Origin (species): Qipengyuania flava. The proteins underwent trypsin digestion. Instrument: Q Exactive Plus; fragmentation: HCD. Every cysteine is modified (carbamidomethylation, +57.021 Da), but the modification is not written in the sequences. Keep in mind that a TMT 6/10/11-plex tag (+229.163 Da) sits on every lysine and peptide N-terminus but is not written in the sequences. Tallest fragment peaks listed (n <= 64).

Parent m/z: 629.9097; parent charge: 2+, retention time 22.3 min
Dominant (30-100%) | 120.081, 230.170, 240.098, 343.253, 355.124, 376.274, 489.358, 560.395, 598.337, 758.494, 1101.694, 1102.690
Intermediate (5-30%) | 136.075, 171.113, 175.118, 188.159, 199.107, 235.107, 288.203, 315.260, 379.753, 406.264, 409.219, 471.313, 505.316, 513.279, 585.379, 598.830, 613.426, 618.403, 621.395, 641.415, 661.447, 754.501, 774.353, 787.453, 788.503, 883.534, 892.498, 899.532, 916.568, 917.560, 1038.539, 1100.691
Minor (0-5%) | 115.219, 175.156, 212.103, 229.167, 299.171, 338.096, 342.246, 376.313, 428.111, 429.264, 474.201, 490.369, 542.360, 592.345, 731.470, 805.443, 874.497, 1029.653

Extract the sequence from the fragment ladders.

In neutral form, the 2+ precursor at m/z 629.9097 has a mass of 1257.805 Da.

Stepping through the y ions from the C-terminus, beginning from water plus a proton (19.018):
y1 376.274: +357.256 = K(+229.16)
y2 505.316: +129.042 = E
y3 618.403: +113.087 = L/I
y5 788.503: +170.100 = tentatively A + V, or G + L/I, order unknown
y6 916.568: +128.065 = Q
Between the last y ion and the whole peptide (MH+): 342.24 = L/I with the terminal +229.16

b series, N-terminal residue first, counted from a proton (1.007):
b1 343.253: +342.246 = L/I with the terminal +229.16
b2 471.313: +128.060 = Q
b4 641.415: +170.102 = tentatively A + V, or G + L/I, order unknown
b5 754.501: +113.086 = L/I
b6 883.534: +129.033 = E
Mass difference, last b ion to MH+ minus H2O: 357.27 = K(+229.16)

Putting the steps together: LQ[gap 170.102]LEK. This is not a full sequence. Any L could be I.

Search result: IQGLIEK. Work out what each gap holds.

170.102 = GL (calculated 170.106)
The peptide's calculated mass is 1257.806 Da.

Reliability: 98%
Annotated peaks: whole tag (230.170), internal-QGL (299.171), a1 (315.260), b1 (343.253), y1 (376.274), b2 (471.313), y2 (505.316), y3 (618.403), p-NH3(2+) (621.395), b4 (641.415), b5 (754.501), y5 (788.503), b6 (883.534), y6-NH3 (899.532), y6 (916.568)